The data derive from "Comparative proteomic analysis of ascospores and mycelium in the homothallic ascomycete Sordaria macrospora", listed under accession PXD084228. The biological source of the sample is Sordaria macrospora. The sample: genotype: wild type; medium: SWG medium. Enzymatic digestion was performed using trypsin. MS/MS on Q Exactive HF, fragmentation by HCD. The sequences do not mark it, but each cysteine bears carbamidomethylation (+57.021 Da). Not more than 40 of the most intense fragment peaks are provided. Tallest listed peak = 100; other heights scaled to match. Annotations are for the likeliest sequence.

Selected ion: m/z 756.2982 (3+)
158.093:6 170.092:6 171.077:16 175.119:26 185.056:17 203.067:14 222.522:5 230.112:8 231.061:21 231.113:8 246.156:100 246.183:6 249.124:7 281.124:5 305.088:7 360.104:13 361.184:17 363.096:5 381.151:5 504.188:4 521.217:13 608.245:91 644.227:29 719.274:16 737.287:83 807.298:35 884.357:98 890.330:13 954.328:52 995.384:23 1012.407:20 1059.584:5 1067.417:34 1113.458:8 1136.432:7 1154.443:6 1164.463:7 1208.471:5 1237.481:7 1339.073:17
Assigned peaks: 175.12 -> y1, 246.16 -> y2, 361.18 -> y3, 521.22 -> y4, 608.25 -> y5, 737.29 -> y6, 884.36 -> y7, 1012.41 -> y8, 1113.46 -> y9, 231.06 -> b2, 360.10 -> b3, 644.23 -> b5, 807.30 -> b6, 954.33 -> b7, 1067.42 -> b8, 1154.44 -> b9, 158.09 -> y1-NH3, 504.19 -> y4-NH3, 719.27 -> y6-H2O, 995.38 -> y8-NH3, 890.33 -> b7-CH4SO, 1136.43 -> b9-H2O, 1237.48 -> b10-H2O, 203.07 -> a2, 230.11 -> internal TQ, 363.10 -> internal SCD
Proposed peptide: DDEFHYM(+15.99)LSTQFESCDAR
Assignment confidence: 90%
Elemental formula: C95H135N25O36S2
Error: -9.5 ppm
Explained intensity: 86%
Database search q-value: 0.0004
Order taken from the database: F4-H5